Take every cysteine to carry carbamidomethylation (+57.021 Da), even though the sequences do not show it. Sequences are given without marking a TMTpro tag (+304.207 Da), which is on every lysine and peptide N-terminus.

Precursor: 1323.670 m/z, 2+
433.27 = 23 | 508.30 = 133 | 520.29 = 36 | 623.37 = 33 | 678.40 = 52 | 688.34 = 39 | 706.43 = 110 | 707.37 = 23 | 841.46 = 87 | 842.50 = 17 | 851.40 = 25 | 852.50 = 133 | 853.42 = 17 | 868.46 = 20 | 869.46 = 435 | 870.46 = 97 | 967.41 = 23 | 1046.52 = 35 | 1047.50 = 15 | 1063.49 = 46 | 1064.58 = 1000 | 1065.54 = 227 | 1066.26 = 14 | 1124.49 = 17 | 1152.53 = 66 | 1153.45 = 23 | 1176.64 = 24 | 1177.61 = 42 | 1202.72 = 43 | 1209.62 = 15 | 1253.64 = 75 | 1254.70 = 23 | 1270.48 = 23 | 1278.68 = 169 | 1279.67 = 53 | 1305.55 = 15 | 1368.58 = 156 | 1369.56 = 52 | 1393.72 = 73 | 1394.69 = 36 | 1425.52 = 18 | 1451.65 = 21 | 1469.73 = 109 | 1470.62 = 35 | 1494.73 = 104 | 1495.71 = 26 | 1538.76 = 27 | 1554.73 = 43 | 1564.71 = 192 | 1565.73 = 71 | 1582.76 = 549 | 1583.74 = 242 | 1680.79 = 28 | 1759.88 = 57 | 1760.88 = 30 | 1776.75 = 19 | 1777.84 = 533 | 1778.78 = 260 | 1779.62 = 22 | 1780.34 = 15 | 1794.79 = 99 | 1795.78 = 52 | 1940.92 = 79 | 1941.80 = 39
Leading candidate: GASWYPWTDTIPDTQDGK [99%]
Formula: C108[13C]14H178N24[15N]4O37; Backbone bonds with an ion: 13 of 17; Protein match: SD-repeat containing protein B domain-containing protein (KY5_0206c, A0A291Q152); Protein positions: 415-432; Protein's organism: Streptomyces formicae; Precursor neutral mass: 2645.325 Da; Order taken from the database: G1-S3, T14-Q15, G17-K18
Annotated peaks:
1064.58	y7
1582.76	b11
1777.84	y13
869.46	b5
1778.78	y13 isotope
1583.74	b11 isotope
1065.54	y7 isotope
1564.71	b11-H2O
1278.68	y9
1368.58	b9
508.30	y2
852.50	y5
706.43	b4
1469.73	b10
1494.73	y11
1794.79	b13
870.46	b5 isotope
841.46	a5
1940.92	y14
1253.64	b8
1393.72	y10
1565.73	b11-H2O isotope
1152.53	b7
1759.88	y13-H2O
1279.67	y9 isotope
678.40	a4
1795.78	b13 isotope
1369.56	b9 isotope
1554.73	a11
1177.61	y8
688.34	b4-H2O
1941.80	y14 isotope
1394.69	y10 isotope
520.29	b3
1046.52	y7-H2O
1470.62	b10 isotope
623.37	y3
1680.79	y12
1495.71	y11 isotope
851.40	b5-H2O
967.41	y6
707.37	b4 isotope
1254.70	b8 isotope
1153.45	b7 isotope
1451.65	b10-H2O
1776.75	b13-H2O
853.42	y5 isotope

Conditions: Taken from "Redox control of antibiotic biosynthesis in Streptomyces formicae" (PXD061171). Taxon: Streptomyces formicae. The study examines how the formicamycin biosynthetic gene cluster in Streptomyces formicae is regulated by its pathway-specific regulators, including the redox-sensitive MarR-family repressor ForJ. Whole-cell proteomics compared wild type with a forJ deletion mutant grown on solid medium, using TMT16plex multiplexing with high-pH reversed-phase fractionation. Conditions of this sample: material: whole-cell biomass; medium: SFM agar; time: 5 days growth. Enzymatic digestion was performed using trypsin. The measurements used Orbitrap Eclipse as the mass spectrometer and CID for fragmentation. Expect fragment mass errors of up to 0.5 m/z.